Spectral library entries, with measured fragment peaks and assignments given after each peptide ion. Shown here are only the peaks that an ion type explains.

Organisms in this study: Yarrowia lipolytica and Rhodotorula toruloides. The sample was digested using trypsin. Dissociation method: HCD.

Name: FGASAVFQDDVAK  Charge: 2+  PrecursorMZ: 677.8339
120.080 = 52% [immonium F]
147.112 = 16% [y1]
201.124 = 37% [y2-NH3]
205.098 = 27% [b2]
276.134 = 23% [b3]
822.401 = 100% [y7]
921.471 = 73% [y8]
1079.541 = 44% [y10]
Assignment confidence: 0.99

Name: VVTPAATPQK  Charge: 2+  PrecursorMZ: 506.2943
129.102 = 2% [y1-H2O]
130.086 = 1% [y1-NH3]
141.101 = 1% [internal PA-CO]
147.112 = 5% [y1]
169.096 = 2% [internal PA]
171.113 = 4% [internal TP-CO]
171.149 = 53% [a2]
173.128 = 1% [internal VT-CO]
181.097 = 2% [internal TP-H2O]
199.108 = 5% [internal TP]
199.144 = 53% [b2]
201.123 = 5% [internal VT]
226.118 = 3% [internal PQ]
240.135 = 1% [internal PAA]
252.136 = 1% [internal TPA-H2O]
270.144 = 2% [internal TPA]
282.182 = 1% [b3-H2O]
299.171 = 1% [y6-H2O^2]
300.191 = 24% [b3]
341.182 = 3% [internal TPAA]
354.213 = 1% [y3-H2O]
356.703 = 72% [y7^2]
372.224 = 23% [y3]
398.221 = 14% [y8-H2O^2]
407.227 = 60% [y8^2]
447.755 = 10% [y9-H2O^2]
473.271 = 7% [y4]
497.289 = 24% [p-H2O^2]
526.299 = 1% [y5-H2O]
544.308 = 8% [y5]
566.290 = 1% [internal PAATPQ]
615.345 = 19% [y6]
622.356 = 2% [b7-H2O]
694.385 = 3% [y7-H2O]
712.397 = 100% [y7]
795.430 = 4% [y8-H2O]
813.444 = 66% [y8]
912.514 = 4% [y9]
Assignment confidence: 0.99

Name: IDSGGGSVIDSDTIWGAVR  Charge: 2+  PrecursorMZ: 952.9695
175.118 = 7% [y1]
201.122 = 2% [a2]
229.118 = 5% [b2]
259.104 = 4% [internal SGGG]
274.186 = 6% [y2]
316.149 = 3% [b3]
317.108 = 2% [internal DSGG]
345.222 = 3% [y3]
402.246 = 20% [y4]
469.203 = 4% [b6-H2O]
487.217 = 4% [b6]
556.236 = 10% [b7-H2O]
574.246 = 6% [b7]
588.325 = 29% [y5]
645.321 = 4% [a8]
655.303 = 17% [b8-H2O]
673.315 = 15% [b8]
701.408 = 7% [y6]
768.388 = 4% [b9-H2O]
786.401 = 6% [b9]
802.456 = 15% [y7]
829.910 = 4% [y17-H2O^2]
838.917 = 6% [y17^2]
917.482 = 10% [y8]
943.967 = 9% [p-H2O^2]
1004.516 = 32% [y9]
1101.539 = 4% [y10-H2O]
1119.540 = 84% [y10]
1186.525 = 3% [b13-H2O]
1214.620 = 3% [y11-H2O]
1232.626 = 100% [y11]
1331.692 = 27% [y12]
1418.725 = 15% [y13]
1475.747 = 13% [y14]
1532.775 = 7% [y15]
1589.776 = 4% [y16]
Assignment confidence: 0.99

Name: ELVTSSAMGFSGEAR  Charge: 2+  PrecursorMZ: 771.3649
175.118 = 44% [y1]
243.132 = 79% [b2]
723.336 = 60% [y7]
854.384 = 92% [y8]
925.418 = 63% [y9]
1012.456 = 51% [y10]
1099.477 = 91% [y11]
1200.515 = 100% [y12]
Assignment confidence: 0.99

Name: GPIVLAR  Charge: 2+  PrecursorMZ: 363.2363
127.085 = 62% [a2]
155.080 = 55% [b2]
157.132 = 1% [internal LA-CO]
158.091 = 4% [y1-NH3]
175.118 = 20% [y1]
183.148 = 10% [internal PI-CO]
185.127 = 2% [internal LA]
185.164 = 6% [internal IV-CO]
211.142 = 4% [internal PI]
213.158 = 6% [internal IV]
229.128 = 9% [y2-NH3]
240.169 = 7% [a3]
246.155 = 10% [y2]
268.164 = 13% [b3]
284.195 = 1% [internal VLA]
326.242 = 2% [internal IVL]
334.725 = 7% [y6^2]
339.238 = 4% [a4]
342.212 = 6% [y3-NH3]
354.231 = 1% [p-H2O^2]
359.239 = 40% [y3]
367.232 = 1% [b4]
441.281 = 3% [y4-NH3]
458.307 = 100% [y4]
571.391 = 68% [y5]
Assignment confidence: 0.99

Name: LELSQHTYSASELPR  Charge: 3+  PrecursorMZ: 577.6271
110.071 = 4% [immonium H]
136.075 = 3% [immonium Y]
175.118 = 1% [y1]
215.139 = 43% [a2]
239.114 = 2% [internal HT]
243.134 = 38% [b2]
255.145 = 2% [y2-NH3]
272.171 = 7% [y2]
301.168 = 1% [y5^2]
353.156 = 2% [internal SQH]
356.218 = 2% [b3]
385.256 = 8% [y3]
405.211 = 1% [b7^2]
454.204 = 2% [internal SQHT]
466.241 = 3% [internal LSQH]
514.298 = 5% [y4]
571.625 = 2% [p-H2O^3]
571.783 = 6% [y10-H2O^2]
580.788 = 14% [y10^2]
601.330 = 13% [y5]
635.812 = 5% [y11-H2O^2]
644.816 = 2% [y11^2]
672.367 = 9% [y6]
688.333 = 26% [y12^2]
735.871 = 25% [y13-H2O^2]
744.875 = 100% [y13^2]
759.398 = 18% [y7]
800.390 = 19% [y14-H2O^2]
809.398 = 37% [y14^2]
922.461 = 18% [y8]
972.472 = 1% [b8]
1005.496 = 1% [y9-H2O]
1023.508 = 18% [y9]
1160.564 = 8% [y10]
1217.582 = 1% [b11]
Assignment confidence: 0.99